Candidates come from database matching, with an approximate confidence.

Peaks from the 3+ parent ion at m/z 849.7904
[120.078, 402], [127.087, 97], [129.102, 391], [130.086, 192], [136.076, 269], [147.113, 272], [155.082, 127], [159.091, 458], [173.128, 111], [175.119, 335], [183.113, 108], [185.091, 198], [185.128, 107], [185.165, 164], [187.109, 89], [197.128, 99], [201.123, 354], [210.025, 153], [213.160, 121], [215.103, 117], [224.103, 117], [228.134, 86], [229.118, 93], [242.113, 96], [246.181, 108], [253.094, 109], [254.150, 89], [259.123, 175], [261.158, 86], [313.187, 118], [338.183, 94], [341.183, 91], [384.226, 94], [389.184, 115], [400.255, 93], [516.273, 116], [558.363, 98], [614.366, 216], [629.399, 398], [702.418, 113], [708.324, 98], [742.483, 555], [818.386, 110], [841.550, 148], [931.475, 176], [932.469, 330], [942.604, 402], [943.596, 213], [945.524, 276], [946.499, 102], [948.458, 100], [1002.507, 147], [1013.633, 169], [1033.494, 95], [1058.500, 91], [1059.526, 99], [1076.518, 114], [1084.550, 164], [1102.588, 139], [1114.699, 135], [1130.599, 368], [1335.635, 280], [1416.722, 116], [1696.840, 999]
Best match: EVASKTSDLAGDGTTTATVLAQAIVK
Confidence: 99%
Alternative assignments: nothing close
Mods: none; Molecular formula: C108H187N29O41; Mass error: +2.1 ppm; Intensity explained: 32%; Cleavages seen: 13 of 25; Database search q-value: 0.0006; Precursor neutral mass: 2546.349 Da
Fragment ions:
[120.078, 402] "?", [127.087, 97] "?", [129.102, 391] "y1-H2O", [130.086, 192] "y1-NH3", [136.076, 269] "?", [147.113, 272] "y1", [155.082, 127] "?", [159.091, 458] "?", [173.128, 111] "?", [175.119, 335] "?", [183.113, 108] "?", [185.091, 198] "?", [185.128, 107] "?", [185.165, 164] "?", [187.109, 89] "?", [197.128, 99] "?", [201.123, 354] "a2", [210.025, 153] "?", [213.160, 121] "?", [215.103, 117] "?", [224.103, 117] "?", [228.134, 86] "?", [229.118, 93] "b2", [242.113, 96] "?", [246.181, 108] "y2", [253.094, 109] "?", [254.150, 89] "?", [259.123, 175] "?", [261.158, 86] "?", [313.187, 118] "LAQ internal", [338.183, 94] "?", [341.183, 91] "?", [384.226, 94] "LAQA internal", [389.184, 115] "?", [400.255, 93] "?", [516.273, 116] "?", [558.363, 98] "y5", [614.366, 216] "?", [629.399, 398] "y6", [702.418, 113] "?", [708.324, 98] "?", [742.483, 555] "y7", [818.386, 110] "b8", [841.550, 148] "y8", [931.475, 176] "b9", [932.469, 330] "?", [942.604, 402] "y9", [943.596, 213] "?", [945.524, 276] "?", [946.499, 102] "?", [948.458, 100] "?", [1002.507, 147] "b10", [1013.633, 169] "y10", [1033.494, 95] "?", [1058.500, 91] "?", [1059.526, 99] "b11", [1076.518, 114] "?", [1084.550, 164] "?", [1102.588, 139] "?", [1114.699, 135] "?", [1130.599, 368] "?", [1335.635, 280] "?", [1416.722, 116] "?", [1696.840, 999] "?"

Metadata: Protein digestion was performed with trypsin. The spectra were recorded on Q Exactive.